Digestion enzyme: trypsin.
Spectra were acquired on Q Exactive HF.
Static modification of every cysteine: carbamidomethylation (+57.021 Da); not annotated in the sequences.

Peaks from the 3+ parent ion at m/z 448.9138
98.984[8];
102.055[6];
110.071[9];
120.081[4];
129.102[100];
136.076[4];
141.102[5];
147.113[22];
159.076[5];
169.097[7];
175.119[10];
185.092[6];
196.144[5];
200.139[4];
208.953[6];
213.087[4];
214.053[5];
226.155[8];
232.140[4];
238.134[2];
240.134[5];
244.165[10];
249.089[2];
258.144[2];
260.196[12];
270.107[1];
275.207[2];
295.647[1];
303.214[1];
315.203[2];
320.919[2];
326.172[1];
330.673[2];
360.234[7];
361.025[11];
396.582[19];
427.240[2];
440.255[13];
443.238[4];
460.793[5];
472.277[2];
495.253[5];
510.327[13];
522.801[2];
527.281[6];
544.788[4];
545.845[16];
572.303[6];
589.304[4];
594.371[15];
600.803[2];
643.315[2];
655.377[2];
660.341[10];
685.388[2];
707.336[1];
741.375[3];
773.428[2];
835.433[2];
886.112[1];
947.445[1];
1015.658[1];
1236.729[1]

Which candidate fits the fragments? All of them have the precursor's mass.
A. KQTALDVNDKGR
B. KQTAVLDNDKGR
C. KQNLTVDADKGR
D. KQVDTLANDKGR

D

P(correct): 0.99
Fragment ions: 175.119 (y1+) | 660.341 (y6+) | 360.234 (y3+) | 572.303 (b5+) | 240.134 (b2-NH3+) | 495.253 (y9++) | 589.304 (y5+) | 443.238 (prec-NH3+++) | 232.140 (y2+) | 120.081 (b2-H2O++) | 544.788 (y10++) | 330.673 (y6++) | 238.134 (y4++) | 685.388 (b6+) | 643.315 (y6-NH3+) | 773.428 (y7+)